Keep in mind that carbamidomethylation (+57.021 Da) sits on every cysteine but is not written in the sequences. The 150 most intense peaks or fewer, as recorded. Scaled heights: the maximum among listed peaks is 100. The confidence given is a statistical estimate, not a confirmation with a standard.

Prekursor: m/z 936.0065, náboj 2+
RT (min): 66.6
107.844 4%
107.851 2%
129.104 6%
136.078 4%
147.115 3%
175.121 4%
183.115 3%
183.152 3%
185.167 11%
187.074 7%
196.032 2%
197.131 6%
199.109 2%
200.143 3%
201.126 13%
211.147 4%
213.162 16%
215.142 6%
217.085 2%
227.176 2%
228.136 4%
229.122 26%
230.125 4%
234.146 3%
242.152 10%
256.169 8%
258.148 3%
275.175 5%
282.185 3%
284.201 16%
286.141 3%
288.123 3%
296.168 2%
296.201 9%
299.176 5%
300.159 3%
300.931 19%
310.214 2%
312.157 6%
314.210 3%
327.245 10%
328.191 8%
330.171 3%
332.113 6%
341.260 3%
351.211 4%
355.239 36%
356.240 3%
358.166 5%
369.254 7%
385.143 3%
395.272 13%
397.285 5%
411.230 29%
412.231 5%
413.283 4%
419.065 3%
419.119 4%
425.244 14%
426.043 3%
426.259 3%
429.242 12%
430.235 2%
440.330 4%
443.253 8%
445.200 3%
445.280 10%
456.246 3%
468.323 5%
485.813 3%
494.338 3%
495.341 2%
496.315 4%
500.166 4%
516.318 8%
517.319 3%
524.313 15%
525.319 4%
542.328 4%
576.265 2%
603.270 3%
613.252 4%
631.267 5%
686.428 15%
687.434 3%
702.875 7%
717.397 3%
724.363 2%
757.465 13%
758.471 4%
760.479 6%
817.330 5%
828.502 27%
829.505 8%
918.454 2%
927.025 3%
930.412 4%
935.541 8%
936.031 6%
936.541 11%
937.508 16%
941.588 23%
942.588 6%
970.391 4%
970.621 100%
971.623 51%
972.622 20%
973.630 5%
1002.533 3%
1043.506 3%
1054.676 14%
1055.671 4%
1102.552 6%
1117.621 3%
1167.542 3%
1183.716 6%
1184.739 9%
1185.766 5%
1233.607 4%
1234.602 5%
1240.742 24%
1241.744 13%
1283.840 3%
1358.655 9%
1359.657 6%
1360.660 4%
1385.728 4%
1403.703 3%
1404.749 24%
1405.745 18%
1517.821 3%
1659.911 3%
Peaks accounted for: 129.10 is y1-H2O; 147.12 is y1; 187.07 is b2; 242.15 is internal-AGL; 256.17 is internal-LAA; 258.15 is y2-NH3; 275.18 is y2; 286.14 is internal-DLG; 288.12 is b3; 299.18 is internal-GIQ; 300.16 is internal-LGE; 332.11 is internal-TDD; 355.24 is internal-LAGI; 356.24 is internal-LAGI iso1; 369.25 is internal-LLAA; 385.14 is b4-H2O; 445.20 is internal-TDDL; 445.28 is y4; 500.17 is b5-H2O; 516.32 is y5; 517.32 is y5 iso1; 603.27 is a6; 613.25 is b6-H2O; 631.27 is b6; 686.43 is y7; 687.43 is y7 iso1; 757.47 is y8; 758.47 is y8 iso1; 817.33 is b8; 828.50 is y9; 829.51 is y9 iso1; 930.41 is b9; 941.59 is y10; 942.59 is y10 iso1; 1043.51 is b10; 1054.68 is y11; 1055.67 is y11 iso1; 1183.72 is y12; 1240.74 is y13; 1241.74 is y13 iso1
Best candidate: GETDDLGELLAAGLAGIQK, 99%
Molecular formula: C80H135N21O30
Calculated monoisotopic mass: 1869.9684 Da
Precursor mass error: +16.1 ppm
Bonds covered: 13 of 18
Protein's organism: Carnobacterium divergens
Neutral mass: 1869.998 Da

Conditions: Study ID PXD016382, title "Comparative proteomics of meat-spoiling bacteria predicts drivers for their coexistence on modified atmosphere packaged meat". Conditions of this sample: material: bacterial cells; medium: meat simulation medium; time: exponential growth phase. Cleavage enzyme: trypsin. The peptide ions were fragmented by HCD; the mass spectrometer was Q Exactive HF-X.